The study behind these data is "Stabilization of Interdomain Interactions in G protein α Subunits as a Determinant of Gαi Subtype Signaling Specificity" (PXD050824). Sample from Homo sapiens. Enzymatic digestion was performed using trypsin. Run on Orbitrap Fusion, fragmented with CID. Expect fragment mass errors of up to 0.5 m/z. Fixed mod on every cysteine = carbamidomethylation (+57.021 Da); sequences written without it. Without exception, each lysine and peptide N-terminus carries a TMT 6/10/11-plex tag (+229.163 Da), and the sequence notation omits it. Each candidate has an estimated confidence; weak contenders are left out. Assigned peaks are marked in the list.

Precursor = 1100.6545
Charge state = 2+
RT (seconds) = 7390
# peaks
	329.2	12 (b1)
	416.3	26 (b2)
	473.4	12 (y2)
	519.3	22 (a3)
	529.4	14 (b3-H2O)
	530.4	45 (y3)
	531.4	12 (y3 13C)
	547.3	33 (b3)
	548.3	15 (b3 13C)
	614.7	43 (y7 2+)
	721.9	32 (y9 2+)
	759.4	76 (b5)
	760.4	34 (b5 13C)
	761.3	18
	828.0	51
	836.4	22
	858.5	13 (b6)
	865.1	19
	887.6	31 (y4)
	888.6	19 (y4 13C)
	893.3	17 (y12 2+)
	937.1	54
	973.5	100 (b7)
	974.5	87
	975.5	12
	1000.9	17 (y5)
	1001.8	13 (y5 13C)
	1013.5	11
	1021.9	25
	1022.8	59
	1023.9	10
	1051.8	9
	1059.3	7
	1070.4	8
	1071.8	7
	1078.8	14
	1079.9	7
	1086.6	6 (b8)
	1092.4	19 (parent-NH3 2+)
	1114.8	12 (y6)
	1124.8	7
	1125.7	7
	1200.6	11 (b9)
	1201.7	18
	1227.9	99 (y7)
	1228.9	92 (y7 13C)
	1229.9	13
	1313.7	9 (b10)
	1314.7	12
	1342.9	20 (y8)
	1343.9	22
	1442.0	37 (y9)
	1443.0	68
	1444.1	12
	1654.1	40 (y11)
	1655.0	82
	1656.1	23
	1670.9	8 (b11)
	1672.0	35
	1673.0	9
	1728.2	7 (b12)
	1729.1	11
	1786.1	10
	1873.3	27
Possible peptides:
- VSMPDVDLNLKGPK (99%)
Modifications: only the fixed ones; Elemental formula: C90[13C]12H173N20[15N]3O27S; Share of listed intensity explained: 55%; Bond coverage: 11 of 13; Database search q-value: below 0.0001; Source protein: Neuroblast differentiation-associated protein AHNAK (AHNAK, Q09666); Neutral mass: 2199.294 Da; Order not fixed by the main ion series: P4-D5, P13-K14